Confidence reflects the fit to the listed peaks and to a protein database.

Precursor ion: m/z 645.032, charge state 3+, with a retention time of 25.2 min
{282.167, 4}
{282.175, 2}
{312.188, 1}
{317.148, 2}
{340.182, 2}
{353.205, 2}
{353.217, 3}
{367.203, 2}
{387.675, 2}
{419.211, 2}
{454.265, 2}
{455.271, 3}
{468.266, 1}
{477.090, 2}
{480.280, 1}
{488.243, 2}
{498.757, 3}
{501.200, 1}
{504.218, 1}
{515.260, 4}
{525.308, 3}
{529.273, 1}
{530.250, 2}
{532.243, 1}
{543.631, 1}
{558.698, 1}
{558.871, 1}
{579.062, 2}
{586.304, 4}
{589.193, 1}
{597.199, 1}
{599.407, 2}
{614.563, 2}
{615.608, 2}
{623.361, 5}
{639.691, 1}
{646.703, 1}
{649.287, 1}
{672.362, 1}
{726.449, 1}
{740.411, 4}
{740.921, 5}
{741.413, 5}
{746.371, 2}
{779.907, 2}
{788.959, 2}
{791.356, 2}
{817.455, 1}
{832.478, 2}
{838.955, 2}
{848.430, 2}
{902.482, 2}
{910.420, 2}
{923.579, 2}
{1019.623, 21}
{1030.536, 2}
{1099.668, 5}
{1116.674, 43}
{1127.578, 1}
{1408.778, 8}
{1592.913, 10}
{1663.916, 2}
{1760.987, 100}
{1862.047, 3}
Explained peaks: 726.449 (y6+), 1019.623 (y9+), 1116.674 (y10+), 623.361 (y11++), 1408.778 (y12+), 740.411 (y13++), 1592.913 (y14+), 832.478 (y15++), 1760.987 (y16+), 1862.047 (y17+), 454.265 (b5+), 525.308 (b6+), 353.217 (internal-PALA)
Top candidate: ATPALAYEPPPVEKPKPK, probability 99%
Explained intensity: 67%
Cleavages seen: 10 of 17
Source protein: Uncharacterized protein (CCNA_03900, A0A0H3IA83)
Species: Caulobacter vibrioides
Peptide ends: one end was not made by the enzyme
Stretches of unproven order: P10-V12, E13-K18

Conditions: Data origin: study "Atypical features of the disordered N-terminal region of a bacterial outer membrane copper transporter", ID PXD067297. Sampled organism(s): Caulobacter vibrioides NA1000. Sample details: strain: NA1000; medium: PYE. For digestion, trypsin was used. Spectrometer: timsTOF Pro.